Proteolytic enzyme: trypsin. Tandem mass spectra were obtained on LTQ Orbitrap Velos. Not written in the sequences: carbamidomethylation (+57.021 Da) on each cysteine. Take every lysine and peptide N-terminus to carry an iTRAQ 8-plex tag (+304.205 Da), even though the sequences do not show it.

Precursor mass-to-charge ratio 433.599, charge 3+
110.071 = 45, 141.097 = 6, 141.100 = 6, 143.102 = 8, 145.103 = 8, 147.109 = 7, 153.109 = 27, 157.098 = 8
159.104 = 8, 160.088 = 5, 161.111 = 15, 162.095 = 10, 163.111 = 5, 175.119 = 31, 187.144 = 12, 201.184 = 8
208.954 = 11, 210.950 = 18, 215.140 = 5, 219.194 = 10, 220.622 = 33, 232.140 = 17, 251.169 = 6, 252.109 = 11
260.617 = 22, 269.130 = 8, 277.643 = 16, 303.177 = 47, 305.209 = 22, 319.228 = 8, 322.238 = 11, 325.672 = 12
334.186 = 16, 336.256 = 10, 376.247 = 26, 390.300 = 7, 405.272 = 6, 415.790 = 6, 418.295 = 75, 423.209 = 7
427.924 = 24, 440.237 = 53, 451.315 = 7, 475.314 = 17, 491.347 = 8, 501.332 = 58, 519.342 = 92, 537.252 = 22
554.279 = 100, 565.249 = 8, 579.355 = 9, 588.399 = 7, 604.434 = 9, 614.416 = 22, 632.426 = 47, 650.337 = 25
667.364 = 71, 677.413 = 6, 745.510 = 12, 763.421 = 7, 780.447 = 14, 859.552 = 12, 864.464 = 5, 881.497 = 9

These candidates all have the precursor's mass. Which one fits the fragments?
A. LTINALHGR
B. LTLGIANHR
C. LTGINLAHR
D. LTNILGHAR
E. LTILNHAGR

Answer E: LTILNHAGR. The number of matched b and y ions is 9 for A, 8 for B, 5 for C, 8 for D and 16 for E.

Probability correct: 99%
Assigned peaks: {"y(5)": 554.279, "b(2)": 519.342, "b(1)": 418.295, "y(6)": 667.364, "b(2)-H2O": 501.332, "y(4)": 440.237, "y(3)": 303.177, "b(3)": 632.426, "Imm-H": 110.071, "y(4)²⁺": 220.622, "y(1)": 175.119, "y(6)-NH3": 650.337, "precursor-NH3³⁺": 427.924, "y(5)-NH3": 537.252, "b(3)-H2O": 614.416, "y(2)": 232.140, "y(5)²⁺": 277.643, "y(6)²⁺": 334.186, "y(7)": 780.447, "b(5)": 859.552, "int TI-CO": 187.144, "b(4)": 745.510, "y(6)-NH3²⁺": 325.672, "int NH": 252.109, "a(3)": 604.434, "y(8)": 881.497, "y(5)-NH3²⁺": 269.130, "a(2)": 491.347, "y(4)-NH3": 423.209, "a(1)": 390.300, "y(7)-NH3": 763.421, "y(8)-NH3": 864.464, "int TI": 215.140}